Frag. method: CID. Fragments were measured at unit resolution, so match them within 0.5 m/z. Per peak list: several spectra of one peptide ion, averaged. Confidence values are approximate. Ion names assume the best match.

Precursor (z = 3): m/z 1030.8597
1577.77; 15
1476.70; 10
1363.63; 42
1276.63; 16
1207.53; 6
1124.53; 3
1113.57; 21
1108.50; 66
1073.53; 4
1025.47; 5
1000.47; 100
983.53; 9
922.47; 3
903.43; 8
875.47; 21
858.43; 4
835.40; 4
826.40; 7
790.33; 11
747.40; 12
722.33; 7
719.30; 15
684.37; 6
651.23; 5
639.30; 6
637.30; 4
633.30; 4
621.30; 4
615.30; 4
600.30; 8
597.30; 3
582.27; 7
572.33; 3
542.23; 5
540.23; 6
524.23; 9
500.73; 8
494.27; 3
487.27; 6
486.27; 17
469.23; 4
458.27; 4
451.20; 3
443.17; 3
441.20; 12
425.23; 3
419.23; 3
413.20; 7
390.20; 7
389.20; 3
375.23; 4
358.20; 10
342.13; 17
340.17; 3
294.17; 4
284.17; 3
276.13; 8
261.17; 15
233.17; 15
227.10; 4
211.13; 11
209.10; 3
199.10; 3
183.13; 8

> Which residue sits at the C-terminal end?
It is arginine (R).

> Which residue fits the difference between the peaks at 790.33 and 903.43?
For a gap of 113.10, the match is leucine or isoleucine (L/I), with residue mass 113.08.

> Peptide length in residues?
Its length is 26 residues.

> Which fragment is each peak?
ion	m/z
a2	233.17
b2	261.17
b3	390.20
y3	451.20
b4-H2O	469.23
y8²⁺	500.73
a5	572.33
b5	600.30
y5	719.30
b6	747.40
y6	790.33
b7-NH3	858.43
b7	875.47
y7	903.43
y8-NH3	983.53
y8	1000.47
b9	1073.53
y19²⁺	1108.50
y9	1113.57
y10	1276.63
y11	1363.63
y12	1476.70
y13	1577.77

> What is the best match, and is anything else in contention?
FLEPIFQPTPEDVTISYLPLAHMFER (high, 99%)

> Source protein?
Long-chain-fatty-acid--CoA ligase 5 (Acsl5, O88813), residues 288 to 313.

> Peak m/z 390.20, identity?
At m/z 390.20: b3, corresponding to the first 3 residues (FLE), charge 1+.